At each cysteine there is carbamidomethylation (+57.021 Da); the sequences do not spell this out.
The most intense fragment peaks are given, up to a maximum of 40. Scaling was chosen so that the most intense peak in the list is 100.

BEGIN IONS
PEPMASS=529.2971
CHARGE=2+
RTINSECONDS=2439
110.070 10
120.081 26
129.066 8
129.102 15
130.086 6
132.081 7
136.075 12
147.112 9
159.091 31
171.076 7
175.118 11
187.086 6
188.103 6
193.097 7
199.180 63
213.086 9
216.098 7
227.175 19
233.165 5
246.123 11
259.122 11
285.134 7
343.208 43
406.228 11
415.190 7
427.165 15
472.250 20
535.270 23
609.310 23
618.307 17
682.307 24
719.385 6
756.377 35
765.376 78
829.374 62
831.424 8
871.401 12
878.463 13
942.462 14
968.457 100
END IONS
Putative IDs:
#1 LIELVNDNK [strong]
Theoretical neutral mass: 1056.5815 Da | Mass error: -1.8 ppm | Backbone bonds with an ion: 2 of 8 | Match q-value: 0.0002 | From protein: Putative phospholipase A-2-activating protein (A0A3Q0KCV0) | Residues: 696-704 | Species: Schistosoma mansoni
Interpreted peaks: 147.112 [y1] | 831.424 [y7] | 227.175 [b2] | 129.102 [y1-H2O] | 130.086 [y1-NH3] | 199.180 [a2]
Apparently also in the isolation window: AGSWNTPDFHEPAR (3+, m/z 528.91): 129.066 [b2] | 175.118 [y1] | 216.098 [b3] | 343.208 [y3] | 472.250 [y4] | 609.310 [y5] | 756.377 [y6] | 871.401 [y7] | 968.457 [y8]

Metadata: Organism of origin: Schistosoma mansoni. Dissected worm fragments were sonicated, denatured with RapiGest, reduced, alkylated and trypsin-digested; 700 ng of peptides per run were separated over a 90 min gradient on a Q Exactive HF in positive mode with Top16 DDA. Recorded for this sample: material: esophageal fragment of adult worm; time: adult, 45 days after mouse infection. The peptides come from proteins digested with trypsin. Spectra were acquired on Q Exactive HF.